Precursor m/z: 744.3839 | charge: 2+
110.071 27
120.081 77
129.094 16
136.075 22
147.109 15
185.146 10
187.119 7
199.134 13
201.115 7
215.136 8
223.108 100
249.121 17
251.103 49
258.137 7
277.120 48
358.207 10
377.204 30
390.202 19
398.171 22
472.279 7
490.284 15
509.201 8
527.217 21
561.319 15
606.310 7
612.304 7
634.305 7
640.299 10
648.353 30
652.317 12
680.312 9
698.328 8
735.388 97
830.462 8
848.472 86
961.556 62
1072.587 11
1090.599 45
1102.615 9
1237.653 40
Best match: SYFELLSSALTEK (99%)
Matched intensity: 79%
Precursor neutral mass: 1486.753 Da
Peptide ends: one end was not made by the enzyme
Order not fixed by the main ion series: S1-Y2, T11-K13
Matched peaks: 120.081 immonium F; 136.075 immonium Y; 223.108 a2; 249.121 FE-CO internal; 251.103 b2; 277.120 FE internal; 377.204 y3; 390.202 FEL internal; 398.171 b3; 472.279 y4-H2O; 490.284 y4; 509.201 b4-H2O; 527.217 b4; 561.319 y5; 612.304 a5; 640.299 b5; 648.353 y6; 735.388 y7; 830.462 y8-H2O; 848.472 y8; 961.556 y9; 1072.587 y10-H2O; 1090.599 y10

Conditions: Cleaved with trypsin.